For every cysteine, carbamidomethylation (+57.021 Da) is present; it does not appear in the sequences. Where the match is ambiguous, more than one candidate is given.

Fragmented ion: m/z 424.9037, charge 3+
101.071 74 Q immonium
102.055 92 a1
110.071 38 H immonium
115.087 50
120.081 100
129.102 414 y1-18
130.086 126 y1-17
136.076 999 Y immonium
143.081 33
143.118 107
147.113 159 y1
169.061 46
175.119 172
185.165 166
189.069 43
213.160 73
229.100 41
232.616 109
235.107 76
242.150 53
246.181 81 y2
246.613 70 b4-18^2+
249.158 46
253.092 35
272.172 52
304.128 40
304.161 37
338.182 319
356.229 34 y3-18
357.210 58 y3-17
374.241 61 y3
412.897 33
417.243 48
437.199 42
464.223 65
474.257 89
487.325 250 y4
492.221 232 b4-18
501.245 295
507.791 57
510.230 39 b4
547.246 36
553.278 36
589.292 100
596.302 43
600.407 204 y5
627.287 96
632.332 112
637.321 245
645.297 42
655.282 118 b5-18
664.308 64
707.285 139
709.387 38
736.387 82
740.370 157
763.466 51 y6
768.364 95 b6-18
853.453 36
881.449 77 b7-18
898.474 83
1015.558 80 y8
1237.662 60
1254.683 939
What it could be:
1. EKDHYLLQVK (0.99)
PTMs: none
Share of listed intensity explained: 43%
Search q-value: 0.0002
Source protein: Protocadherin Fat 1 (FAT1, Q14517)
Residues: 3507-3516
Order not fixed by the main ion series: E1-K2, D3-H4

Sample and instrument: Taxon: Homo sapiens. DSP-crosslinked HCT116 lysates; antibody pull-down on protein G magnetic beads, on-column trypsin digestion, C18 StageTips; 50 cm PepMap column, 140 min gradient, Q Exactive Plus, data-dependent top-10 HCD; MaxQuant/Andromeda peak lists. Experimental condition: strain: HCT116; material: cells; treatment: DSP crosslinking; extract: immunoprecipitation, on-bead tryptic digest. The protease used was trypsin. Data were collected on Q Exactive Plus. Note that fragments of known charge are reported as if singly charged.